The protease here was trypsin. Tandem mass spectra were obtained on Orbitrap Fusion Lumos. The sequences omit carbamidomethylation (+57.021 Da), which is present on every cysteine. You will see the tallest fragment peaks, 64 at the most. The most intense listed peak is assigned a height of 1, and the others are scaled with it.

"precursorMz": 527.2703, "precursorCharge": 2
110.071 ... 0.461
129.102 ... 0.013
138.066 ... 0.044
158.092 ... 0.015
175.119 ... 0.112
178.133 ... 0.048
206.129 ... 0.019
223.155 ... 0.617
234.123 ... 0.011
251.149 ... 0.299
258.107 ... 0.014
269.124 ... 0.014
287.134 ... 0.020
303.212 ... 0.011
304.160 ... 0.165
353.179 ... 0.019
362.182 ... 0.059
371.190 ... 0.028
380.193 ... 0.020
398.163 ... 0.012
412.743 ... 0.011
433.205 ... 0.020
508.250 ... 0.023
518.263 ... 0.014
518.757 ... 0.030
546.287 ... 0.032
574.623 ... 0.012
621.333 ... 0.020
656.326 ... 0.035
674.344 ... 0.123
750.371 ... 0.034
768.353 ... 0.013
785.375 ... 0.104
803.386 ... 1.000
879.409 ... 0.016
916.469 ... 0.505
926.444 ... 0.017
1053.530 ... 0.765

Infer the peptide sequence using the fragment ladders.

Since the precursor at m/z 527.2703 has charge 2+, its neutral mass is 1052.526 Da.

We read the y series from the C-terminus, starting from water plus a proton (19.018):
y1 175.119: +156.101 = R
y2 304.160: +129.041 = E
y3 433.205: +129.045 = E
y4 546.287: +113.082 = L/I
y5 674.344: +128.057 = Q
y6 803.386: +129.042 = E
y7 916.469: +113.083 = L/I
Taking the last y ion from MH+ leaves 137.06 = H

b series | from N-terminus | start H+ (1.007):
b2 251.149: +250.142 = a gap that could be H + L/I
b3 380.193: +129.044 = E
b4 508.250: +128.057 = Q
b5 621.333: +113.083 = L/I
b6 750.371: +129.038 = E
b7 879.409: +129.038 = E
Last b -> MH+ - H2O (whole peptide): 156.11 = R

For the matched peptide, HIEQLEER, the calculated mass is 1052.525 Da. The mass differences alone cannot distinguish L from I.

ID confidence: 0.99
Interpreted peaks:
ion	m/z
y(1) +R	175.119
y(2) +E	304.160
y(3) +E	433.205
y(4) +L	546.287
y(5) +Q	674.344
y(6) +E	803.386
y(7) +I	916.469
b(2) +HI	251.149
b(3) +E	380.193
b(4) +Q	508.250
b(5) +L	621.333
b(6) +E	750.371
b(7) +E	879.409
y(1)-NH3	158.092
y(2)-NH3	287.134
y(5)-H2O	656.326
y(6)-H2O	785.375
b(3)-H2O	362.182
a(2)	223.155
precursor-H2O++	518.263
precursor-NH3++	518.757
precursor	1053.530
internal EQ	258.107
internal IEQ-H2O	353.179
internal IEQ	371.190
imm. H	110.071